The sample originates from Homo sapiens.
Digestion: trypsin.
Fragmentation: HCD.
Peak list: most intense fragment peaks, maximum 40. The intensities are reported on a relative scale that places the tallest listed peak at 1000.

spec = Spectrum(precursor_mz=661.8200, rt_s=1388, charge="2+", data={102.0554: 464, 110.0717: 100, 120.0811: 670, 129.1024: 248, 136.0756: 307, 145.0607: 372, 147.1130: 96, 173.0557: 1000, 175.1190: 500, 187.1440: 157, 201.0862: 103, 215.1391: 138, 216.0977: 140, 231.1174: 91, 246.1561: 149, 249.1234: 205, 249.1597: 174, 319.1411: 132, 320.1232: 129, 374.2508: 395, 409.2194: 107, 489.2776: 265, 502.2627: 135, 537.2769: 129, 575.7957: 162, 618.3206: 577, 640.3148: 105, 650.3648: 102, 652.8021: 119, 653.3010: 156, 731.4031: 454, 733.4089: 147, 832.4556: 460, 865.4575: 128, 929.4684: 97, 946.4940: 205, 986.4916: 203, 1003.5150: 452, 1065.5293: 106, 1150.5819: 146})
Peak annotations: 175.1190 y1+; 246.1561 y2+; 374.2508 y3+; 489.2776 y4+; 618.3206 y5+; 731.4031 y6+; 832.4556 y7+; 946.4940 y8+; 1003.5150 y9+; 502.2627 y9++; 1150.5819 y10+; 575.7957 y10++; 173.0557 b1+; 320.1232 b2+; 929.4684 y8-NH3+; 986.4916 y9-NH3+; 145.0607 a1+; 653.3010 precursor-NH3++; 187.1440 int. TL-CO; 215.1391 int. TL; 216.0977 int. NT; 319.1411 int. FGN; 102.0554 E immonium; 120.0811 F immonium
Sequence: [+43.0058]-EFGNTLEDKAR [0.99]
Modified residues: carbamylation on the N-terminus | Formula: C55H87N17O21 | Calculated mass: 1321.6262 Da | Mass error: -0.6 ppm | Explained intensity: 77% | Bond coverage: 10 of 10 | Precursor neutral mass: 1321.625 Da | Order not shown by the fragments: none